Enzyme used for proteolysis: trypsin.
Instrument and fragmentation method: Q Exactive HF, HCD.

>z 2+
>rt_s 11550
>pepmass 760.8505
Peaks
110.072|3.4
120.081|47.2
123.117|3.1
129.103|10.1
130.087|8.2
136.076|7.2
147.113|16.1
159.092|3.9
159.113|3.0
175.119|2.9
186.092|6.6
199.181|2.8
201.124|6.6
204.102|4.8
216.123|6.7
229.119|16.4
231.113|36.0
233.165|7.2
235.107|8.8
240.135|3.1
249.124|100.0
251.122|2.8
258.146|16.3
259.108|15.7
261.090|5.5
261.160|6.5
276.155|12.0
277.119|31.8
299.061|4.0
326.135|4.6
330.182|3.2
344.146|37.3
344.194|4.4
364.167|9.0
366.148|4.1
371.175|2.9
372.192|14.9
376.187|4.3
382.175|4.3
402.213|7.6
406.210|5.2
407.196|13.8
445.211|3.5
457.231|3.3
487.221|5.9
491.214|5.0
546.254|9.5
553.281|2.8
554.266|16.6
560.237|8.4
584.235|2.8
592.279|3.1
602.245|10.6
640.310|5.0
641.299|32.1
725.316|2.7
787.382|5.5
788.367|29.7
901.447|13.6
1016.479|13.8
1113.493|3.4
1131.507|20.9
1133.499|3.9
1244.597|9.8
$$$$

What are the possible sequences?
EFLDDLFSFMQ[Deamidated]K
Match confidence: 99%

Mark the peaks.
| m/z | ion |
|---|---|
| 249.124 | a2 |
| 120.081 | F immonium |
| 344.146 | internal LDD |
| 641.299 | y5 |
| 277.119 | b2 |
| 788.367 | y6 |
| 1131.507 | y9 |
| 554.266 | y4 |
| 229.119 | internal LD |
| 258.146 | y2-H2O |
| 147.113 | y1 |
| 259.108 | b2-H2O |
| 372.192 | b3-H2O |
| 1016.479 | y8 |
| 407.196 | y3 |
| 901.447 | y7 |
| 276.155 | y2 |
| 602.245 | b5-H2O |
| 129.103 | y1-H2O |
| 1244.597 | y10 |
| 364.167 | internal FSF-H2O |
| 235.107 | internal FS |
| 130.087 | y1-NH3 |
| 233.165 | internal FL-CO |
| 201.124 | internal LD-CO |
| 261.160 | internal FL |
| 487.221 | b4-H2O |
| 261.090 | internal MQ[Deamidated] |
| 491.214 | internal FLDD |
| 382.175 | internal FSF |
| 376.187 | internal FLD |
| 366.148 | internal SFM |
| 1113.493 | y9-H2O |
| 457.231 | internal LDDL |

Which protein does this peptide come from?
AT-rich interactive domain-containing protein 3A (ARID3A, Q99856), residues 243 to 254; number of other genes with the same peptide: 1.

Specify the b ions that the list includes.
b2.

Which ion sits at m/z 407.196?
The peak at m/z 407.196 is assigned to y3, which represents the last 3 residues (MQK), charge 1+.

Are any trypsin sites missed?
No.